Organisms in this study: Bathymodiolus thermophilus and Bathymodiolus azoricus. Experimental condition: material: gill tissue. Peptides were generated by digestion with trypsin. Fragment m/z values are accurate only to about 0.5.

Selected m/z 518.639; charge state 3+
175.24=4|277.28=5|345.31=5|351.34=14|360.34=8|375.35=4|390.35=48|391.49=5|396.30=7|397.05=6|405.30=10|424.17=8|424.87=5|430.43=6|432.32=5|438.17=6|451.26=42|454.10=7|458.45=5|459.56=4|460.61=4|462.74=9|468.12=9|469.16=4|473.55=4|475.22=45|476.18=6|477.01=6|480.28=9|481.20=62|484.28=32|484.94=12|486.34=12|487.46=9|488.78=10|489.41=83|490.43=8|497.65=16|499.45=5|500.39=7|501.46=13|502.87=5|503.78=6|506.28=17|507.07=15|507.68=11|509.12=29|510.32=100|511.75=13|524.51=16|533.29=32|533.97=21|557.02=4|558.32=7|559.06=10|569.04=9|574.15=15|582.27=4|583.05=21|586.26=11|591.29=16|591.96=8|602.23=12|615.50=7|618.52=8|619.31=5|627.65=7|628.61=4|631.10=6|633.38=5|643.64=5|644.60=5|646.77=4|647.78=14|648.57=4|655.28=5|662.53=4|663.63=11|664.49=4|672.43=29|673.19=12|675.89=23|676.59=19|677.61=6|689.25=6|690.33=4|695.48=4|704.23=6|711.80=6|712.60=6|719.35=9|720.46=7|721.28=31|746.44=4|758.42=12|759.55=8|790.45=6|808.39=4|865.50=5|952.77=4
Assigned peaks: 489.41 y4 | 481.20 y13(3+) | 390.35 y3 | 533.29 b10(2+) | 721.28 y13(2+) | 672.43 y12(2+) or y6-NH3 | 583.05 b11(2+) | 524.51 b10-H2O(2+) | 602.23 y5 | 559.06 y10(2+) | 490.43 y4+i | 689.25 y6 | 438.17 b4 | 391.49 y3+i | 865.50 b8 | 746.44 y7 | 808.39 b7 | 175.24 y1 | 695.48 b6
Leading candidate: LPNIKELGSLVTNR
Estimated probability: 0.99
Modified residues: none
Chemical formula: C68H120N20O21
Theoretical neutral mass: 1552.8937 Da
Share of listed intensity explained: 31%
Bond coverage: 9 of 13
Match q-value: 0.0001
Observed mass: 1552.895 Da